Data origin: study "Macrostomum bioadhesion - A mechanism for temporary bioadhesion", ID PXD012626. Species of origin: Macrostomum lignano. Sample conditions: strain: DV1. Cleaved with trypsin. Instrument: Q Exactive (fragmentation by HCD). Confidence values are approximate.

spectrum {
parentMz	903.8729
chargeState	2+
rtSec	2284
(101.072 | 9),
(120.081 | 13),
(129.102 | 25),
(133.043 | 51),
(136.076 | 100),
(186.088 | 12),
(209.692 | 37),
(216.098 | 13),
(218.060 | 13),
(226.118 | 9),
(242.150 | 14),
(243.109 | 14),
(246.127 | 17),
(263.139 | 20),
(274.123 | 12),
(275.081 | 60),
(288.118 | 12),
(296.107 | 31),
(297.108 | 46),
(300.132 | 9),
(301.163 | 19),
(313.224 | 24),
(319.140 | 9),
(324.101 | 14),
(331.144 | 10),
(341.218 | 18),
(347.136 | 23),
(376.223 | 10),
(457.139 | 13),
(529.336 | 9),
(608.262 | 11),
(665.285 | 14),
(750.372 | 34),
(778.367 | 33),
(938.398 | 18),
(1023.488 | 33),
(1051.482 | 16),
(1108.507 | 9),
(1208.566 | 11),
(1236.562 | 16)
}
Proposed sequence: SGRFC(cam)GIC(cam)LGQGGC(cam)YD
Conf.: 99%
Mass error: +1.6 ppm | Matched intensity: 63% | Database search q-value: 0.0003 | Measured neutral mass: 1805.731 Da | Order not shown by the fragments: S1-R3, F4-C5, Y15-D16
Assignments:
101.072 Q immonium
120.081 F immonium
133.043 C(cam) immonium
136.076 Y immonium
243.109 int. GQG
275.081 int. GGC(cam)
297.108 y2
300.132 int. GQGG
301.163 b3
331.144 int. C(cam)GI
457.139 y3
608.262 b5
665.285 b6
750.372 a7
778.367 b7
938.398 b8
1023.488 a9
1051.482 b9
1108.507 b10
1208.566 a11
1236.562 b11